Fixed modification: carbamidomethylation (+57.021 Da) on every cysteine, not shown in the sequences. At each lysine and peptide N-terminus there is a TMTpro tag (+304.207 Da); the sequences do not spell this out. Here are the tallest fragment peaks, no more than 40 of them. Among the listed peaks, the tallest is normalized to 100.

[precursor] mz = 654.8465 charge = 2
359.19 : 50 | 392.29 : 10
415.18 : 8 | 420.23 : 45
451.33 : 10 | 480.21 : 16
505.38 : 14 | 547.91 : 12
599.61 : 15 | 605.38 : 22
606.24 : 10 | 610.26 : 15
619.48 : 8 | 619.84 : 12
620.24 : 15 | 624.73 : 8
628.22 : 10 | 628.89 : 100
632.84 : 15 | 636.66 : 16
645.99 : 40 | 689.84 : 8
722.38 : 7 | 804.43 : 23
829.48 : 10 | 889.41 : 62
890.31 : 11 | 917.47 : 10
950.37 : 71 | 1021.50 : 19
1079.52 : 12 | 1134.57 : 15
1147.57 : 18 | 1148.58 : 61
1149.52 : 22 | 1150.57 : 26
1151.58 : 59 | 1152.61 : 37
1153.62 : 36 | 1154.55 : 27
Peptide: DWGTADAIR - 0.99
PTMs: only the fixed ones | Precursor error: -0.8 ppm | Explained intensity: 34% | Backbone bonds with an ion: 5 of 8 | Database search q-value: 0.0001
Fragment annotation: y3 359.19, y8 889.41, b1 420.23, b2 606.24, b6 950.37, b7 1021.50, b8 1134.57, a1 392.29, precursor-H2O 2+ 645.99, y8 iso1 890.31

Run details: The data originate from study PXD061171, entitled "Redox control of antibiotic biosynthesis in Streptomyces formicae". This sample is of Streptomyces formicae origin. Sample details: material: whole-cell biomass; medium: SFM agar; time: 5 days growth. Proteolysis was carried out with trypsin. How were the spectra acquired? On Orbitrap Eclipse, using CID. The fragment scans are low resolution (about ±0.5 m/z).